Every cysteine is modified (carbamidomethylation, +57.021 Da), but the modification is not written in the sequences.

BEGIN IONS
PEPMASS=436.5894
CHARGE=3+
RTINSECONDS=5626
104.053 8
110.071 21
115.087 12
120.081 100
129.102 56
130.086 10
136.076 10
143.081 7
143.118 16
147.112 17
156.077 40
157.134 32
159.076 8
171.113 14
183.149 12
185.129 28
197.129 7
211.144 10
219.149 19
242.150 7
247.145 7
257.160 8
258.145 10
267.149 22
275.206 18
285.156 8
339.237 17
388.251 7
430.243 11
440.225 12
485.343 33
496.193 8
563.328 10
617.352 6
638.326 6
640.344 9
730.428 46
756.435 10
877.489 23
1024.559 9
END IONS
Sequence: IAVFFGGMPIKK (99%)
Modified residues: none | Formula: C64H102N14O13S | Mass error: -0.6 ppm | Matched intensity: 66% | Backbone bonds with an ion: 7 of 11 | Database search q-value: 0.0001 | From protein: RNA helicase (DPMN_152144, A0A9D4J747)
Peak identities: imm. M 104.053; imm. F 120.081; y1-H2O 129.102; y1-NH3 130.086; internal-AV-CO 143.118; y1 147.112; a2 157.134; internal-AV 171.113; internal-PI-CO 183.149; b2 185.129; internal-PI 211.144; internal-VF-CO 219.149; internal-VF 247.145; y2 275.206; internal-PIK 339.237; y4 485.343; y7 730.428; y8 877.489; y9 1024.559

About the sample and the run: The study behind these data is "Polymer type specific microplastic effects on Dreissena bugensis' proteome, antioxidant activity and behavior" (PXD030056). Taxonomy: Dreissena rostriformis bugensis. Experimental condition: material: digestive gland. The proteins underwent trypsin digestion. Instrument | Q Exactive HF-X.